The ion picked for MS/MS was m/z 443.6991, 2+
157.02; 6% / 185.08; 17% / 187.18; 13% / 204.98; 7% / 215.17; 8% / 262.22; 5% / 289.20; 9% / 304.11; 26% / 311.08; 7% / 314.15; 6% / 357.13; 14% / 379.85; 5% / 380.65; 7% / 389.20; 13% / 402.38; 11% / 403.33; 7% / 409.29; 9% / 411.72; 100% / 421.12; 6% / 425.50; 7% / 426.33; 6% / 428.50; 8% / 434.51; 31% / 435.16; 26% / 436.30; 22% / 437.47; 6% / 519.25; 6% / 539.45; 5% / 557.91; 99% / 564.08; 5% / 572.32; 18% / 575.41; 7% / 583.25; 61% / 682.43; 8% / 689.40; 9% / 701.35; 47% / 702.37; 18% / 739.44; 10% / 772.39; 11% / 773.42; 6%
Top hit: M[Oxidation]GVM[Oxidation]FNR (99%)
Mods: oxidation on M1 and oxidation on M4
Elemental formula: C36H59N11O11S2
Precursor error: -0.1 ppm
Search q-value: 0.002
Protein: Succinate dehydrogenase flavoprotein subunit (sdhA, P08065)
Position in protein: 99-105
Organism: Bacillus subtilis
Neutral mass: 885.384 Da
Residues whose order the peaks leave open: N6-R7
What each peak is: 289.20 (y2), 436.30 (y3), 583.25 (y4), 682.43 (y5), 739.44 (y6), 204.98 (b2), 304.11 (b3), 187.18 (b2-H2O), 434.51 (precursor-H2O 2+), 437.47 (y3 isotope)

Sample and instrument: Organism: Bacillus subtilis subsp. subtilis str. 168. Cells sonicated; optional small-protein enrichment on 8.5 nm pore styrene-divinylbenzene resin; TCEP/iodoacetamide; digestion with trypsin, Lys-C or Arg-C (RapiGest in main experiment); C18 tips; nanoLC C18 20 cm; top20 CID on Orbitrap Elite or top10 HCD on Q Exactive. The sample: strain: 168 trp+; material: cells; extract: trypsin digest; method: LTQ Orbitrap Elite, CID. Cleavage enzyme: trypsin. Peptides were fragmented with CID. Fragments were measured at unit resolution, so match them within 0.5 m/z.